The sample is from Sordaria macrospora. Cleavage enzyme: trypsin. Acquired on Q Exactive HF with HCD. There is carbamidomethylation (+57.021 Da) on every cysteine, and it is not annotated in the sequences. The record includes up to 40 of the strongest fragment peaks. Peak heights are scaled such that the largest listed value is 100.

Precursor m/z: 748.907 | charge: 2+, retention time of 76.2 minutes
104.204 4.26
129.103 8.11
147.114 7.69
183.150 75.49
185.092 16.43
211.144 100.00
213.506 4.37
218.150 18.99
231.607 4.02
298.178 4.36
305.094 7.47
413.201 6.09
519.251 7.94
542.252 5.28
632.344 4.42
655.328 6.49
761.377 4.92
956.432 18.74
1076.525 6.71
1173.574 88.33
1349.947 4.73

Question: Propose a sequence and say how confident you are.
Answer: LPIPSLDELWDAK
Confidence: 99%

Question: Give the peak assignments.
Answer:
| m/z | ion |
|---|---|
| 129.103 | y1-H2O |
| 147.114 | y1 |
| 183.150 | a2 |
| 185.092 | internal-PS |
| 211.144 | b2 |
| 218.150 | y2 |
| 298.178 | internal-IPS |
| 413.201 | internal-PSLD |
| 519.251 | y4 |
| 632.344 | y5 |
| 655.328 | internal-PSLDEL |
| 761.377 | y6 |
| 1076.525 | y9 |
| 1173.574 | y10 |

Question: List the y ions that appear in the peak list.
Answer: y1, y2, y4, y5, y6, y9 and y10.

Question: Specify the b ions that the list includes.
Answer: b2.